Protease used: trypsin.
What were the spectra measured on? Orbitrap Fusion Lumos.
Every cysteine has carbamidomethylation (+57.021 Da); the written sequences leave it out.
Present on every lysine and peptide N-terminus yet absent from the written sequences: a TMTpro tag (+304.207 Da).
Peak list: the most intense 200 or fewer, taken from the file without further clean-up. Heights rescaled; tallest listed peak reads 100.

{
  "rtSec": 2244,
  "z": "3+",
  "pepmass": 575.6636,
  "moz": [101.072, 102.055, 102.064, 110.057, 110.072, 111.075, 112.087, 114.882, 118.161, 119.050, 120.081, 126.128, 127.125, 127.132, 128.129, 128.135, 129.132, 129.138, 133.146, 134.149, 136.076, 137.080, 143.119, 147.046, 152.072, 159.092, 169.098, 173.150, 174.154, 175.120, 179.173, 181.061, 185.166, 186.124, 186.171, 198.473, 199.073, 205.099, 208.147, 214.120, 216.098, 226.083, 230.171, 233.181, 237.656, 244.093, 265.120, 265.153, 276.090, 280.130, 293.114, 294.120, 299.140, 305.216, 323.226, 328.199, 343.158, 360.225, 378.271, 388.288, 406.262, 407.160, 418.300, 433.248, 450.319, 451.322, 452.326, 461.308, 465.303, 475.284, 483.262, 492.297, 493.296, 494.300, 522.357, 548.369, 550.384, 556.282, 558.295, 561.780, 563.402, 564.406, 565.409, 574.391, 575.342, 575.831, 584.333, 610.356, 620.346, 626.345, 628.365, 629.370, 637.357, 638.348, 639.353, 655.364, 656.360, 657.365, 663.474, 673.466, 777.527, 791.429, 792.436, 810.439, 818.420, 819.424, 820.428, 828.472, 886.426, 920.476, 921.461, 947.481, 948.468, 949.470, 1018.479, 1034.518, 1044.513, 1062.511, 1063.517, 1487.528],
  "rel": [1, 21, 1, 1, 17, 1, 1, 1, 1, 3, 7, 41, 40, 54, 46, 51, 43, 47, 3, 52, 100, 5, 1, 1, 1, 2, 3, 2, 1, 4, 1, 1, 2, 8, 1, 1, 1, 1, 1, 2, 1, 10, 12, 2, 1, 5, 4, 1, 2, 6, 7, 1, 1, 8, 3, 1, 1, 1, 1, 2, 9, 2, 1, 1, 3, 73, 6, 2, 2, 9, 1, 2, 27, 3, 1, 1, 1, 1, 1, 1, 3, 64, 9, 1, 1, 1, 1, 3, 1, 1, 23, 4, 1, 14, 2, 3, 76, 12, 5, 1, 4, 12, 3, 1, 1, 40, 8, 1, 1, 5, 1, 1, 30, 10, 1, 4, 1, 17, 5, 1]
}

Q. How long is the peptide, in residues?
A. 9 amino acid residues.

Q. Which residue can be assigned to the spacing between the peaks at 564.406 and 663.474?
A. That is a gap of 99.068, so it matches valine (V) (residue mass 99.068).

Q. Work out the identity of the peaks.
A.
102.055,imm E
126.128,reporter
127.125,reporter
127.132,reporter
128.129,reporter
128.135,reporter
129.132,reporter
129.138,reporter
133.146,reporter
134.149,reporter
136.076,imm Y
137.080,imm Y isotope
186.124,internal NV-CO
214.120,internal NV
216.098,internal EN-CO
226.083,internal EN-H2O
244.093,internal EN
265.120,internal YE-CO
293.114,internal YE
294.120,internal YE isotope
305.216,whole tag
378.271,a(1)
406.262,b(1)
407.160,internal YEN
451.322,y(1)
452.326,y(1) isotope
465.303,a(2)
475.284,b(2)-H2O
493.296,b(2)
494.300,b(2) isotope
564.406,y(2)
565.409,y(2) isotope
628.365,a(3)
629.370,a(3) isotope
638.348,b(3)-H2O
639.353,b(3)-H2O isotope
656.360,b(3)
657.365,b(3) isotope
663.474,y(3)
791.429,a(4)
792.436,a(4) isotope
819.424,b(4)
820.428,b(4) isotope
920.476,a(5)
948.468,b(5)
949.470,b(5) isotope
1034.518,a(6)
1062.511,b(6)
1063.517,b(6) isotope

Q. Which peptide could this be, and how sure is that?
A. TSYYENVIK
Conf.: high, 99%
Could also be: none in contention

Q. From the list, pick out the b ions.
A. b1, b2, b3, b4, b5 and b6.

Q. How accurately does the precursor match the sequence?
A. m/z (calc) = 575.6620; error = +2.8 ppm.